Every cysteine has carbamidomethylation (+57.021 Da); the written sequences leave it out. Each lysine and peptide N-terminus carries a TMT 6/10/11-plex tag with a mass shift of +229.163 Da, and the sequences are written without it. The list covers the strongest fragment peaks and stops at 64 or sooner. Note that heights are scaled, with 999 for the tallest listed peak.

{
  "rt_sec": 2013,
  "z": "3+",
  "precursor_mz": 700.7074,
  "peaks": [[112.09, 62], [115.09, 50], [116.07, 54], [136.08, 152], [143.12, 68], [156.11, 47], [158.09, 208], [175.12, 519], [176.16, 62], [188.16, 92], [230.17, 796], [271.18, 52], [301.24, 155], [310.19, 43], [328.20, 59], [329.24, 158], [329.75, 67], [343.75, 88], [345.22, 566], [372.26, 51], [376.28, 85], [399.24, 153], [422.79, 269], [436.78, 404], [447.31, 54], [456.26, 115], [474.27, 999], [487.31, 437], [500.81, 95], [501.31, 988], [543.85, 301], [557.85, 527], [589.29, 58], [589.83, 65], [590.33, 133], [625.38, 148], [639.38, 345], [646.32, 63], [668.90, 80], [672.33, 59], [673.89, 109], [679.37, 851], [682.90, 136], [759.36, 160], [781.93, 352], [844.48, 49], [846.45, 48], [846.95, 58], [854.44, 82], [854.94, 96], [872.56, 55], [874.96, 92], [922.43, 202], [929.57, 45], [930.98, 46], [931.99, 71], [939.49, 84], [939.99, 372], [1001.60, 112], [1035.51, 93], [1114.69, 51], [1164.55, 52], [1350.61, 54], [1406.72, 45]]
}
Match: VKGEEIYSM[Oxidation]DEGIR
Conf.: near certain, 99%
Modifications: oxidation on M9
Calculated mass: 2099.0975 Da
Mass error: +1.4 ppm
Explained intensity: 68%
Order not fixed by the main ion series: G12-I13
Peak identities: Imm-R-NH3 112.09, Imm-Y 136.08, y1-NH3 158.09, y1 175.12, tag ion 230.17, y2-NH3 271.18, a1 301.24, y3-NH3 328.20, b1 329.24, b2^2+ 343.75, y3 345.22, b3^2+ 372.26, b4^2+ 436.78, y4-H2O 456.26, y4 474.27, b5^2+ 501.31, b6^2+ 557.85, y5 589.29, b7^2+ 639.38, y6-CH4SO 672.33, b8-H2O^2+ 673.89, precursor-CH4SO^3+ 679.37, b8^2+ 682.90, y7-CH4SO 759.36, b4 872.56, y8-CH4SO 922.43, b5 1001.60, y9-CH4SO 1035.51, b6 1114.69, y10-CH4SO 1164.55, y12-CH4SO 1350.61

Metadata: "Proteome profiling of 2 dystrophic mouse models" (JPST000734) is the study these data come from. Organism of origin: Mus musculus. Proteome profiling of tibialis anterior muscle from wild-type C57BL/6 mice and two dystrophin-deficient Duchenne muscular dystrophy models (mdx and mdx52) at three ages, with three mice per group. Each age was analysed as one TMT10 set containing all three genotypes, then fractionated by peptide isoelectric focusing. The sample: strain: C57BL/6 background; material: tibialis anterior muscle; health: mixed: healthy and Duchenne muscular dystrophy models; multiplexed genotypes: wild type, mdx, mdx52 (3 mice each); fraction: IEF fraction 42. The proteins had been digested by trypsin. Instrument: Q Exactive, HCD.